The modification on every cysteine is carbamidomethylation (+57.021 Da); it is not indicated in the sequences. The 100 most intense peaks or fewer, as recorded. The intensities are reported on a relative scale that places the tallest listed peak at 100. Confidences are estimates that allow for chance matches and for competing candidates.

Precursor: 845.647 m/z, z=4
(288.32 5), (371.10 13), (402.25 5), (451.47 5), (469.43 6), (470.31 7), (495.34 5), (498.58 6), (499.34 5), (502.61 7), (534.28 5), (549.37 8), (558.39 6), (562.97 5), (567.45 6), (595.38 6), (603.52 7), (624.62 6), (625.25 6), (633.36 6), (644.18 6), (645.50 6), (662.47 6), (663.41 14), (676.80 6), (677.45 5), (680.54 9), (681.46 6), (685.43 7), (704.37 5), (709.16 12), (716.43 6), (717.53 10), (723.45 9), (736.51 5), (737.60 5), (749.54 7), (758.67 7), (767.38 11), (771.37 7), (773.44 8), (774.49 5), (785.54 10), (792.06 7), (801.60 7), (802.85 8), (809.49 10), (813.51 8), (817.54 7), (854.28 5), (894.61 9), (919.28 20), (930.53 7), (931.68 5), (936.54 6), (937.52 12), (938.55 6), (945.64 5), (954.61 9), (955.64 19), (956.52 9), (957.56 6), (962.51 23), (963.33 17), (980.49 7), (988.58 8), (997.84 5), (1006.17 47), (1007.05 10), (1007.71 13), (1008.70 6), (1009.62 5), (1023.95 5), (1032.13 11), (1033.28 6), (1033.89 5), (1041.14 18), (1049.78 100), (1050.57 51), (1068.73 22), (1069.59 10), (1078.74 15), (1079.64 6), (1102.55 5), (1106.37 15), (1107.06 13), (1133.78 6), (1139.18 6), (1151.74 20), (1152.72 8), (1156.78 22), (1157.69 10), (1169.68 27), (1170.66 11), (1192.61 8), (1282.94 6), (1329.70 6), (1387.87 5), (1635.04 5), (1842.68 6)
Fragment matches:
1049.78,y18^2
1006.17,y17^2
1169.68,b11
962.51,y16^2
1156.78,y20^2
1068.73,b10
919.28,y15^2
1151.74,b21^2 or b11-H2O
955.64,b9
1106.37,y19^2
663.41,b6-NH3
1007.71,y8
371.10,y3
709.16,y12^2
937.52,b9-H2O
767.38,b7
1170.66,b11 13C
1069.59,b10 13C
809.49,y21^3
956.52,b9 13C
680.54,b6
549.37,b5-H2O
1192.61,y10
773.44,y6
685.43,b13^2
749.54,b7-H2O
470.31,y4
595.38,y5-H2O
567.45,b5
662.47,b6-H2O
1282.94,b12
1329.70,y11
1008.70,y8 13C
774.49,y6 13C
Peptide call: KSTYSLSSTLTLSSSEYQSHNAYACE(me)VSHK
Conf.: 0.90
Elemental formula: C144H223N39O53S | Share of listed intensity explained: 51% | Stretches of unproven order: K1-S5, S8-T9, E16-Q18, N21-A22, Y23-A24, C25-E26, S28-K30

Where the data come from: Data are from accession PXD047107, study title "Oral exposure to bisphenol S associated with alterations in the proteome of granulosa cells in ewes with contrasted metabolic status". Source organism: Ovis aries. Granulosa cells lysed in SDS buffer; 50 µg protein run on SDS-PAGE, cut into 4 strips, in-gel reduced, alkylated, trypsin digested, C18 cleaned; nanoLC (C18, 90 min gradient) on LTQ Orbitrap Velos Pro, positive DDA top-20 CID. Experimental condition: strain: Ile-de-France; material: granulosa cells from preovulatory follicles; fraction: gel band 4. The digestion used trypsin. Analysis was carried out on LTQ Orbitrap Velos. The fragment scans are low resolution (about ±0.5 m/z).